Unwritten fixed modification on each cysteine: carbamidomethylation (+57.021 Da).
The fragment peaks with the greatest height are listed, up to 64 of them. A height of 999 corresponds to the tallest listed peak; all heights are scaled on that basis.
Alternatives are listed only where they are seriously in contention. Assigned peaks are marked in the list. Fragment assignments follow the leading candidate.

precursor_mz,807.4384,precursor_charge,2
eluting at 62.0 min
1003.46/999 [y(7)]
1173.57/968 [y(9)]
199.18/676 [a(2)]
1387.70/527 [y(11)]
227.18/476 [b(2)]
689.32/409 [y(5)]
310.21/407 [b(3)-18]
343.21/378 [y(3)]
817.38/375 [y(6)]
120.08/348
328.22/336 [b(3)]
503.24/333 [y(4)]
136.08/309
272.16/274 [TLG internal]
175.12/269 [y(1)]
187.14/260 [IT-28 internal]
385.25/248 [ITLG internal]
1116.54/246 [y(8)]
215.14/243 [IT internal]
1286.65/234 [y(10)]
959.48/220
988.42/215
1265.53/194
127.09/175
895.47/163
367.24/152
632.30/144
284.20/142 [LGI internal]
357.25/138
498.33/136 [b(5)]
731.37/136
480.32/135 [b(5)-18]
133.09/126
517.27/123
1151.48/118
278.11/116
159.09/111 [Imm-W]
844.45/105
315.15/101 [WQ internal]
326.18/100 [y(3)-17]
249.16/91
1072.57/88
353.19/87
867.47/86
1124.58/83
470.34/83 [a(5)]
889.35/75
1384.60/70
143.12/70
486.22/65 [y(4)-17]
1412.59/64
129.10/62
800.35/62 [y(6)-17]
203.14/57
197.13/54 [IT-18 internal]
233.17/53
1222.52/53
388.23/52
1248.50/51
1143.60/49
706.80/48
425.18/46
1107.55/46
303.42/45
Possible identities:
1. IITLGIWQWCPAR, 0.99
PTMs: only the fixed ones; Mass error: +4.6 ppm; Matched intensity: 68%; Bond coverage: 10 of 12; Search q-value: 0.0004; Protein: Lipoprotein (NITINOP_1896, A0A0S4KWS9); Protein positions: 108-120; Protein's organism: Candidatus Nitrospira; Observed mass: 1612.862 Da

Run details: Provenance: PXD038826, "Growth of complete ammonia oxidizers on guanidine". Origin (species): Candidatus Nitrospira inopinata. The enzyme used for digestion was trypsin. Spectra from Q Exactive HF, fragmentation method HCD.